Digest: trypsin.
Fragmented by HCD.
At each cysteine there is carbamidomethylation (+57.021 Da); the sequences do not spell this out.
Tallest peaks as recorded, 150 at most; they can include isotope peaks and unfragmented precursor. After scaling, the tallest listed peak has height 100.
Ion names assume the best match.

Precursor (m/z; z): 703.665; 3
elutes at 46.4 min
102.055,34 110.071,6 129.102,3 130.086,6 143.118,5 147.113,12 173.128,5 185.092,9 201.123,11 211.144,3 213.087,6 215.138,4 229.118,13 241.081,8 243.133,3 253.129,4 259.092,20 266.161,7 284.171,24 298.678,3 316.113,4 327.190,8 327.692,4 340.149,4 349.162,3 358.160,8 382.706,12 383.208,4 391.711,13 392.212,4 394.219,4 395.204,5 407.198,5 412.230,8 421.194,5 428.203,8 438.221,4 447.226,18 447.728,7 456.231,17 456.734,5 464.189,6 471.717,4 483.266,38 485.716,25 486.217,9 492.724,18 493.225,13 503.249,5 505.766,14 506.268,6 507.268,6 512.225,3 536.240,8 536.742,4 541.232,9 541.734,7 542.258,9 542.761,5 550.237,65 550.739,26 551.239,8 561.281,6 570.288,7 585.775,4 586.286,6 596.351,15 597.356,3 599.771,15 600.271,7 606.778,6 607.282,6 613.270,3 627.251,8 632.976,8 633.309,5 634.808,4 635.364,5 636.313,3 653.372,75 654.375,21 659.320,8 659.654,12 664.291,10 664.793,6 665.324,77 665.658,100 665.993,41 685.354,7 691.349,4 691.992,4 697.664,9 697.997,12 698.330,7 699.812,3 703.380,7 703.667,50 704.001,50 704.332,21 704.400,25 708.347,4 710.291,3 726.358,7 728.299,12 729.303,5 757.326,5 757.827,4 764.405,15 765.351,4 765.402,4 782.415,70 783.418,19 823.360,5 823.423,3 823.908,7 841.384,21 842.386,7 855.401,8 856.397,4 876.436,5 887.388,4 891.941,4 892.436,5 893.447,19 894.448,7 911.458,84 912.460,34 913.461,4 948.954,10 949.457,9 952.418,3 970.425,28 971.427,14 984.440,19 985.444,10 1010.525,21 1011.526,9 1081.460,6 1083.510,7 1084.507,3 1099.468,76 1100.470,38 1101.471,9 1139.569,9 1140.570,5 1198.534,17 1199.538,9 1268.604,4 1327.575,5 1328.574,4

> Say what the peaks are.
147.11 → y1 +K
284.17 → y2 +H
412.23 → y3 +Q
483.27 → y4 +A
596.35 → y5 +L
298.68 → y5^2+
653.37 → y6 +G
327.19 → y6^2+
782.42 → y7 +E
391.71 → y7^2+
911.46 → y8 +E
456.23 → y8^2+
1010.53 → y9 +V
505.77 → y9^2+
1139.57 → y10 +E
570.29 → y10^2+
1268.60 → y11 +Q(deam)
634.81 → y11^2+
691.35 → y12^2+ +L
891.94 → y15^2+ +HYT
948.95 → y17^2+ +GG
632.98 → y17^3+
665.32 → y18^3+ +P
213.09 → b2 +DP
464.19 → b5 +GGH
627.25 → b6 +Y
728.30 → b7 +T
841.38 → b8 +L
421.19 → b8^2+
970.43 → b9 +Q(deam)
485.72 → b9^2+
1099.47 → b10 +E
550.24 → b10^2+
1198.53 → b11 +V
599.77 → b11^2+
1327.58 → b12 +E
664.29 → b12^2+
757.33 → b14^2+ +EG
129.10 → y1-H2O
130.09 → y1-NH3
266.16 → y2-H2O
394.22 → y3-H2O
395.20 → y3-NH3
764.41 → y7-H2O
382.71 → y7-H2O^2+
893.45 → y8-H2O
447.23 → y8-H2O^2+
561.28 → y10-H2O^2+
710.29 → b7-H2O
952.42 → b9-H2O
1081.46 → b10-H2O
541.23 → b10-H2O^2+
185.09 → a2
697.66 → prec-H2O^3+
703.67 → prec^3+
201.12 → int EV-CO
215.14 → int TL
229.12 → int EV
241.08 → int Q(deam)E-H2O
243.13 → int LQ(deam)
259.09 → int Q(deam)E
316.11 → int EEG
340.15 → int Q(deam)EV-H2O
349.16 → int PGGH
358.16 → int Q(deam)EV
512.23 → int PGGHY
613.27 → int PGGHYT
102.06 → Imm-E
110.07 → Imm-H
327.69 → y6^2+ isotope
383.21 → y7-H2O^2+ isotope
392.21 → y7^2+ isotope
447.73 → y8-H2O^2+ isotope
456.73 → y8^2+ isotope
486.22 → b9^2+ isotope
506.27 → y9^2+ isotope
541.73 → b10-H2O^2+ isotope
550.74 → b10^2+ isotope
551.24 → b10^2+ 2nd isotope
597.36 → y5 isotope
600.27 → b11^2+ isotope
633.31 → y17^3+ isotope
654.38 → y6 isotope
664.79 → b12^2+ isotope
665.66 → y18^3+ isotope
665.99 → y18^3+ 2nd isotope
698.00 → prec-H2O^3+ isotope
698.33 → prec-H2O^3+ 2nd isotope
704.00 → prec^3+ isotope
704.33 → prec^3+ 2nd isotope
729.30 → b7 isotope
757.83 → b14^2+ isotope
765.40 → y7-H2O isotope
783.42 → y7 isotope
842.39 → b8 isotope
892.44 → y15^2+ isotope
894.45 → y8-H2O isotope
912.46 → y8 isotope
913.46 → y8 2nd isotope
949.46 → y17^2+ isotope
971.43 → b9 isotope
1011.53 → y9 isotope
1100.47 → b10 isotope
1101.47 → b10 2nd isotope
1140.57 → y10 isotope
1199.54 → b11 isotope
1328.57 → b12 isotope

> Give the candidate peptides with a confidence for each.
DPGGHYTLQ(deam)EVEEGLAQHK [almost certain, 99%]